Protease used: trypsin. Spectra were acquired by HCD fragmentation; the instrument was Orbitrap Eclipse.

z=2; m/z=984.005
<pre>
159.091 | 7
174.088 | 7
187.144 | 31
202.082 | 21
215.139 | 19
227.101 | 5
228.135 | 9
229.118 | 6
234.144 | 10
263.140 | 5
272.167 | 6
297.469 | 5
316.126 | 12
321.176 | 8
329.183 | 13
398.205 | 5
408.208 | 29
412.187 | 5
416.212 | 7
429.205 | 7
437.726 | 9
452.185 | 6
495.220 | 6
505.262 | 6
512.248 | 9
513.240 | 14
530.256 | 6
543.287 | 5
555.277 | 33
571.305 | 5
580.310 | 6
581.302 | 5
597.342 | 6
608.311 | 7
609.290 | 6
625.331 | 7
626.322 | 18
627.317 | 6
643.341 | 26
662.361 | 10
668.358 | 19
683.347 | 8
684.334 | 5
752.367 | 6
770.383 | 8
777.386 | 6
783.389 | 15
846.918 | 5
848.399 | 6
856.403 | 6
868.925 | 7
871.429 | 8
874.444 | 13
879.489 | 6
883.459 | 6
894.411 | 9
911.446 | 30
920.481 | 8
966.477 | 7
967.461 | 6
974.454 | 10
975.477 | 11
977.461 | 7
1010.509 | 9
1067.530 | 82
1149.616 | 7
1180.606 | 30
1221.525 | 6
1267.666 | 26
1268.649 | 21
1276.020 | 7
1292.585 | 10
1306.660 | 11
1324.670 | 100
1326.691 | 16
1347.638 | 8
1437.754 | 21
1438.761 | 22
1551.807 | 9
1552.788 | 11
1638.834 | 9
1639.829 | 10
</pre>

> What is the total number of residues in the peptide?
The peptide has 19 residues.

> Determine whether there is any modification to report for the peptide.
None to report.

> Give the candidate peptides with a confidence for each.
1. TLNSNLGSLGVQDLFSSSK [secure]

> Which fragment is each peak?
{"174.088": "internal-NS-CO", "187.144": "a2", "202.082": "internal-NS", "215.139": "b2", "228.135": "internal-LN", "229.118": "internal-DL", "234.144": "y2", "316.126": "internal-NSN", "321.176": "y3", "329.183": "b3", "398.205": "b4-H2O", "408.208": "y4", "416.212": "b4", "429.205": "internal-LNSN", "512.248": "b5-H2O", "530.256": "b5", "555.277": "y5", "625.331": "b6-H2O", "626.322": "b6-NH3", "643.341": "b6", "668.358": "y6", "783.389": "y7", "883.459": "b9-NH3", "894.411": "y8-NH3", "911.446": "y8", "1010.509": "y9", "1067.530": "y10", "1180.606": "y11", "1267.666": "y12", "1306.660": "y13-H2O", "1324.670": "y13", "1437.754": "y14", "1438.761": "y14 M+1", "1551.807": "y15", "1638.834": "y16", "1639.829": "y16 M+1"}